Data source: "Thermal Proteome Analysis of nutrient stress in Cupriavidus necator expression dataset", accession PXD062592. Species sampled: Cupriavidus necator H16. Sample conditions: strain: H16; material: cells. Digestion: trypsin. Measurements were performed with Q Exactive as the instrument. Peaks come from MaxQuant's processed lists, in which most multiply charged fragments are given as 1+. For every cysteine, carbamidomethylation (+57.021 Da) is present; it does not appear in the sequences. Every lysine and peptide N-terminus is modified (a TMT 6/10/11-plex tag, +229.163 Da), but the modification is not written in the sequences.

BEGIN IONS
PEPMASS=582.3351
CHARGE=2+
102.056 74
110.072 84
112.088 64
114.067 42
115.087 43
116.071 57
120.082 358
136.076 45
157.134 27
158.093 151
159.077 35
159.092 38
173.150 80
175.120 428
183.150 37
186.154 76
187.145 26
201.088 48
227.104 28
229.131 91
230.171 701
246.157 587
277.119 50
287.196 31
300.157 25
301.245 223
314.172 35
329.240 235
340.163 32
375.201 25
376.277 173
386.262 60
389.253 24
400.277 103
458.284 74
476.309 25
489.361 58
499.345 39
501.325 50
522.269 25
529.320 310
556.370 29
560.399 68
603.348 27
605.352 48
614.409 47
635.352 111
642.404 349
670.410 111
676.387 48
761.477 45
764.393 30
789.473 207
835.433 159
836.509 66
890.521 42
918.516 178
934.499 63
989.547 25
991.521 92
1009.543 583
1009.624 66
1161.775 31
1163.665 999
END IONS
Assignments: 175.120 y1+, 246.157 y2+, 375.201 y3+, 522.269 y4+, 635.352 y5+, 764.393 y6+, 835.433 y7+, 329.240 b1+, 400.277 b2+, 529.320 b3+, 642.404 b4+, 789.473 b5+, 918.516 b6+, 989.547 b7+, 158.093 y1-NH3+, 229.131 y2-NH3+, 301.245 a1+, 501.325 a3+, 614.409 a4+, 761.477 a5+, 890.521 a6+, 1163.665 prec+, 201.088 int. AE, 277.119 int. FE, 314.172 int. AEL, 102.056 E immonium, 112.088 R-NH3 immonium, 120.082 F immonium, 230.171 cleaved tag
ID: VAELFEAR, 99%
Chemical formula: C50[13C]4H87N12[15N]O15; Calculated monoisotopic mass: 1162.6549 Da; Precursor mass error: +0.6 ppm; Cleavages seen: 7 of 7; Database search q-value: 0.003; Taxon: Cupriavidus necator